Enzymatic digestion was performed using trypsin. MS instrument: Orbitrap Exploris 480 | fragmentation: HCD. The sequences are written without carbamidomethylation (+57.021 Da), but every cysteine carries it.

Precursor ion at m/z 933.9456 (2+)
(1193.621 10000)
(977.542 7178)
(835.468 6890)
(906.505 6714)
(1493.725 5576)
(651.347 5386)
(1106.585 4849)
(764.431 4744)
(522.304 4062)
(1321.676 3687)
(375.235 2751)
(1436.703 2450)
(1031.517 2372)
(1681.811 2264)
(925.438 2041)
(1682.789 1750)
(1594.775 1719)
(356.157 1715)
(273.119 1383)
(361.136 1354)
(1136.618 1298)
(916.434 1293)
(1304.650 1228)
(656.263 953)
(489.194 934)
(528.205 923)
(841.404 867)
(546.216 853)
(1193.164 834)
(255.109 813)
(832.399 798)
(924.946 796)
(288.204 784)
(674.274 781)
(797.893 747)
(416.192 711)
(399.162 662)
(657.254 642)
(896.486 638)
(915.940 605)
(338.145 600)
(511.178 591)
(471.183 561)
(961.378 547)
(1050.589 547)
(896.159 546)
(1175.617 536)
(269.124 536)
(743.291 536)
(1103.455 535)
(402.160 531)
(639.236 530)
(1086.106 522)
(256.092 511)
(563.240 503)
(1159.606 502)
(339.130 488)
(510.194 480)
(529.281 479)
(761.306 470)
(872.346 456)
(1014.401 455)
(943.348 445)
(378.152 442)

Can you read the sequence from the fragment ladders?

The precursor, m/z 933.9456 with charge state 2+, has neutral mass 1865.877 Da.

y series | from C-terminus | start H2O + H+ (19.018):
y2 288.204: +269.186 = maybe L/I + R; order not shown
y3 375.235: +87.031 = S
y4 522.304: +147.069 = F
y5 651.347: +129.043 = E
y6 764.431: +113.084 = L/I
y7 835.468: +71.037 = A
y8 906.505: +71.037 = A
y9 977.542: +71.037 = A
y10 1106.585: +129.043 = E
y11 1193.621: +87.036 = S
y12 1321.676: +128.055 = Q
y13 1436.703: +115.027 = D
y14 1493.725: +57.022 = G
y15 1594.775: +101.050 = T
y16 1681.811: +87.036 = S
From: last y ion; to: whole peptide (MH+); difference: 185.07 = maybe A + N, or G + Q; order not shown

The b series goes from the N-terminus, and its starting value is a proton (1.007):
b(n) 273.119: +272.112 = a gap that this step does not resolve
b(n) 546.216: +273.097 = maybe C(+57.02) + L/I, or S + W; order not shown
b(n) 674.274: +128.058 = Q
b(n) 761.306: +87.032 = S
b(n) 961.378: +200.072 = maybe A + E; order not shown
b(n) 1103.455: +142.077 = tentatively A + A

The steps fix <185.07>STGDQSEAAALEFS<269.186>, where a mass stands for residues that they leave open. L = Leu or Ile.

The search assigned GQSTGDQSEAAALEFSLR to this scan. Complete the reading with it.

The gap of 185.07 is GQ, calculated 185.080.
The gap of 269.186 is LR, calculated 269.185.
The peptide's calculated mass is 1865.876 Da.

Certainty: confident
Fragment assignments:
288.204	y2
375.235	y3
522.304	y4
651.347	y5
764.431	y6
835.468	y7
906.505	y8
977.542	y9
1106.585	y10
1193.621	y11
1321.676	y12
1436.703	y13
1493.725	y14
1594.775	y15
797.893	y15^2+
1681.811	y16
841.404	y16^2+
273.119	b3
546.216	b6
674.274	b7
761.306	b8
961.378	b10
1103.455	b12
1175.617	y11-18
1304.650	y12-17
832.399	y16-18^2+
255.109	b3-18
256.092	b3-17
356.157	b4-18
528.205	b6-18
656.263	b7-18
657.254	b7-17
743.291	b8-18
872.346	b9-18
924.946	parent-18^2+
925.438	parent-17^2+
361.136	int. STGD
402.160	int. TGDQ
Probably mixed in: NPGFITATIDGKEVVVKPGTNMIEAAK (3+), giving b3 269.124, b4 416.192, b5 529.281, y10 1031.517